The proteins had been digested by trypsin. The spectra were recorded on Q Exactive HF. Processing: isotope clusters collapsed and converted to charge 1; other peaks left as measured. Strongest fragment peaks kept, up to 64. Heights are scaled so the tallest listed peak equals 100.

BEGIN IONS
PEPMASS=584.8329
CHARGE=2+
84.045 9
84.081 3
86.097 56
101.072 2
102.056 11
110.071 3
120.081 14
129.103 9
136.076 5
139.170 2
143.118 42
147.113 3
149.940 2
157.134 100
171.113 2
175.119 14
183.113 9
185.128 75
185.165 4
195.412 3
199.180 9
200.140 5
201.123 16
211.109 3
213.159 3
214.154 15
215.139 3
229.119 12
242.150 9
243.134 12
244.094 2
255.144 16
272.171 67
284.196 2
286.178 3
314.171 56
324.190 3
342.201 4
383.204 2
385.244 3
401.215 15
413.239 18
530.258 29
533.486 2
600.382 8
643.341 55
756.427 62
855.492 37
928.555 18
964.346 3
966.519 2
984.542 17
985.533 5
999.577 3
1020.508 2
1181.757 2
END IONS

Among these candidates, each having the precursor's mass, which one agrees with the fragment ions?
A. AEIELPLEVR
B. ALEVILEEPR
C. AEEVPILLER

B = ALEVILEEPR.

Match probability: 0.99
Peak annotations: immonium E-H2O at 84.045, immonium L/I at 86.097, immonium E at 102.056, a2+ at 157.134, y1+ at 175.119, b2+ at 185.128, int VI-CO at 185.165, int EV-CO at 201.123, int EV-H2O at 211.109, int VI at 213.159, int LE-CO at 215.139, int EV at 229.119, int LE at 243.134, y2-NH3+ at 255.144, y2+ at 272.171, a3+ at 286.178, b3+ at 314.171, int LEV-H2O at 324.190, int LEV at 342.201, y3-H2O+ at 383.204, a4+ at 385.244, y3+ at 401.215, b4+ at 413.239, y4+ at 530.258, y5+ at 643.341, y6+ at 756.427, y7+ at 855.492, y8-H2O+ at 966.519, y8+ at 984.542